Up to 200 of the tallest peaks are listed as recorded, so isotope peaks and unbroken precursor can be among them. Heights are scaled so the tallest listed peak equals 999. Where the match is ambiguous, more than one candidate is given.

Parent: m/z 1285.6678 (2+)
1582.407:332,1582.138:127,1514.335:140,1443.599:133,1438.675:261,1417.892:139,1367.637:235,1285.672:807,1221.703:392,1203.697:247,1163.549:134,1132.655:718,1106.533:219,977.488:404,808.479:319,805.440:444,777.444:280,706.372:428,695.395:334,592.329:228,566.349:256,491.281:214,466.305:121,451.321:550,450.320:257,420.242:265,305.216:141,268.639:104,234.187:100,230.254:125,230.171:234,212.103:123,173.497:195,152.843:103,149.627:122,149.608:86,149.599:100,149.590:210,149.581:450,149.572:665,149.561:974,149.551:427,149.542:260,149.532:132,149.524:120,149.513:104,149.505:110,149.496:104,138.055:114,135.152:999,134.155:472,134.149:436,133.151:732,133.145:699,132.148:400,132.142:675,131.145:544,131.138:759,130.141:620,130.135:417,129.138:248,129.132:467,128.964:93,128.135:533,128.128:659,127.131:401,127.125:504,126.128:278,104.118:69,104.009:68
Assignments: 126.128: tag reporter, 127.125: tag reporter, 127.131: tag reporter, 128.128: tag reporter, 128.135: tag reporter, 129.132: tag reporter, 129.138: tag reporter, 130.135: tag reporter, 130.141: tag reporter, 131.138: tag reporter, 131.145: tag reporter, 132.142: tag reporter, 132.148: tag reporter, 133.145: tag reporter, 133.151: tag reporter, 134.149: tag reporter, 134.155: tag reporter, 135.152: tag reporter, 212.103: PN internal, 305.216: cleaved tag, 420.242: b1, 451.321: y1, 491.281: b2, 566.349: y2, 592.329: b3, 695.395: y3, 706.372: b4, 777.444: a5, 805.440: b5, 808.479: y4, 977.488: b7, 1106.533: b8, 1132.655: y7, 1163.549: b9, 1203.697: y8, 1285.672: prec^2+, 1367.637: b11, 1438.675: b12
Putative IDs: {"(tmtpro)-DATNVGDEGGFAPNILEN(deam)K(tmtpro)": "99%"}
Modified residues: a TMTpro tag on the N-terminus, deamidation on N18 and a TMTpro tag on K19; Chemical formula: C99[13C]14H178N24[15N]4O39; Share of listed intensity explained: 71%; Bonds covered: 14 of 18; Source protein: Alpha-enolase (Eno1, P17182); Protein's organism: Mus musculus; Precursor neutral mass: 2569.321 Da

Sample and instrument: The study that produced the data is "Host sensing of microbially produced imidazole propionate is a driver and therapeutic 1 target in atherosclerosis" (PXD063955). The material is from Mus musculus. Cleavage enzyme: trypsin. Recorded with HCD fragmentation (instrument: Orbitrap Fusion).